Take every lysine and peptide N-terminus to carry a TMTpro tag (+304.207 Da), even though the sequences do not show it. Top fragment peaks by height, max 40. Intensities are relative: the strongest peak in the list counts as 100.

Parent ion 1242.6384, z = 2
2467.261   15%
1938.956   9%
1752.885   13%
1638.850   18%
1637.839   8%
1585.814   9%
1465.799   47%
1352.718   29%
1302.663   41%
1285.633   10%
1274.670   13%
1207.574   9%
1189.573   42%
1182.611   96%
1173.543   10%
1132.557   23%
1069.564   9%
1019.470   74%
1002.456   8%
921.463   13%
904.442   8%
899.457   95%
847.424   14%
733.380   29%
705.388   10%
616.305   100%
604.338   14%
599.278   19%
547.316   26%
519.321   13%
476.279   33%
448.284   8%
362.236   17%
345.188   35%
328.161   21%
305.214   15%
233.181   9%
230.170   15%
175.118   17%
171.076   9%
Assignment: GNAGENGDIGLP(ox)GLP(ox)GLP(ox)GTP(ox)GR
Confidence: 75%
Observed mass: 2483.262 Da
Labelled peaks:
2467.261   15% <?>
1938.956   9% <?>
1752.885   13% <?>
1638.850   18% <?>
1637.839   8% <y17>
1585.814   9% <b14>
1465.799   47% <y15>
1352.718   29% <y14>
1302.663   41% <b11>
1285.633   10% <b11-NH3>
1274.670   13% <a11>
1207.574   9% <?>
1189.573   42% <b10>
1182.611   96% <y12>
1173.543   10% <?>
1132.557   23% <b9>
1069.564   9% <y11>
1019.470   74% <b8>
1002.456   8% <?>
921.463   13% <?>
904.442   8% <b7>
899.457   95% <y9>
847.424   14% <b6>
733.380   29% <b5>
705.388   10% <a5>
616.305   100% <y6>
604.338   14% <b4>
599.278   19% <y6-NH3>
547.316   26% <b3>
519.321   13% <a3>
476.279   33% <b2>
448.284   8% <a2>
362.236   17% <b1>
345.188   35% <y3>
328.161   21% <y3-NH3>
305.214   15% <intact tag>
233.181   9% <?>
230.170   15% <?>
175.118   17% <y1>
171.076   9% <internal P(ox)G>

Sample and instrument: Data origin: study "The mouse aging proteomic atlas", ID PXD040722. The sample was obtained from Mus musculus. Experimental condition: strain: C57BL/6J; genotype: wild type; mixed in run: ages 6, 15, 24 and 30 months. The protease used was trypsin. Spectra were acquired on Orbitrap Fusion Lumos.